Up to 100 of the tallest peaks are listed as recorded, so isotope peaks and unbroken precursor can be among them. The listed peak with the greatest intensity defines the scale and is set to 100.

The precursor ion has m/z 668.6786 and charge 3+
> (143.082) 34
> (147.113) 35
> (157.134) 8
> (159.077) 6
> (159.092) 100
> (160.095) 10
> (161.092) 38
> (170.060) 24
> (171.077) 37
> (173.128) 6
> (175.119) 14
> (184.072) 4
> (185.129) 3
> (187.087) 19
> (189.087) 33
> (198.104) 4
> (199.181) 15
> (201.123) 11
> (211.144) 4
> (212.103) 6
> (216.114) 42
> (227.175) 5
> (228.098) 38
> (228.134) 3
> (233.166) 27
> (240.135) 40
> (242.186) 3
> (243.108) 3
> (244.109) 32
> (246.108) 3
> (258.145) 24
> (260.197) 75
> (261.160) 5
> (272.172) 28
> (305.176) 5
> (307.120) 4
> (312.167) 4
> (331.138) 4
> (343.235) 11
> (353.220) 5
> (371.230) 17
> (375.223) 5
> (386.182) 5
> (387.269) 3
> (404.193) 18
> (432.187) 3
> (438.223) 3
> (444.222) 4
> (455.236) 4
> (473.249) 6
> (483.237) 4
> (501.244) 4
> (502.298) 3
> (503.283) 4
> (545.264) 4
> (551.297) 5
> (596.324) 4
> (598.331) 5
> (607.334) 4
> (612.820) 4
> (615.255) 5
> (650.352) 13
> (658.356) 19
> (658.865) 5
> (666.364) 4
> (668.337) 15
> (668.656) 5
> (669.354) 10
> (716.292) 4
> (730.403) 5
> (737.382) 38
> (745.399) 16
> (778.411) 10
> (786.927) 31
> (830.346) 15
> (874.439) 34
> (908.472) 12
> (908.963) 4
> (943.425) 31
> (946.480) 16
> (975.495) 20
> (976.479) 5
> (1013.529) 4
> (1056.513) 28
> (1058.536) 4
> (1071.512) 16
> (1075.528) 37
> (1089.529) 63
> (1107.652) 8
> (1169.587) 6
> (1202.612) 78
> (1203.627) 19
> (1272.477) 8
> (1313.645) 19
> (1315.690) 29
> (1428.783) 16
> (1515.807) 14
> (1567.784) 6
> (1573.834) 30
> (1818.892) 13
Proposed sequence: STGWGSLIINTHSFQDIK (0.99)
Modified residues: none; Elemental formula: C90H138N24O28; Theoretical neutral mass: 2003.0112 Da; Error: +1.4 ppm; Intensity explained: 63%; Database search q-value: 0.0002; Neutral mass: 2003.014 Da; Order taken from the database: S1-T2
Annotated peaks: 147.113 y1, 159.077 int. TG, 159.092 imm W, 160.095 imm W isotope, 161.092 a2, 171.077 b2-H2O, 173.128 int. SL-CO, 189.087 b2, 199.181 int. LI-CO, 201.123 int. SL, 216.114 int. GW-CO, 227.175 int. LI, 228.098 b3-H2O, 228.134 int. IN, 240.135 int. GSL-H2O, 242.186 y2-H2O, 244.109 int. GW, 246.108 b3, 258.145 int. GSL, 260.197 y2, 331.138 int. WGS, 371.230 int. GSLI, 375.223 y3, 404.193 a4, 432.187 b4, 444.222 int. WGSL, 503.283 y4, 545.264 y9++, 650.352 y5, 658.356 y11++, 737.382 y6, 778.411 y14-NH3++, 786.927 y14++, 874.439 y7, 908.472 y16++, 975.495 y8, 1071.512 y9-H2O, 1089.529 y9, 1202.612 y10, 1315.690 y11, 1428.783 y12, 1515.807 y13

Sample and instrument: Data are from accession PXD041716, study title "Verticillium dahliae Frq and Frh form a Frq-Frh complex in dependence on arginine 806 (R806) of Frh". The sample was obtained from Verticillium dahliae JR2. Mycelia grown 2 days in simulated xylem medium in light; GFP-trap pull-down; chloroform-methanol extraction; trypsin digestion with RapiGest; StageTip cleanup; LC-MS/MS on Q Exactive HF (HCD); MaxQuant/Perseus label-free analysis. Recorded for this sample: strain: JR2; material: mycelium; medium: simulated xylem medium; time: 2 days; extract: GFP pull-down eluate. The enzyme used for digestion was trypsin. The measurements were made on Q Exactive HF. The peak lists were processed by MaxQuant, which moves fragments of known charge to their 1+ m/z.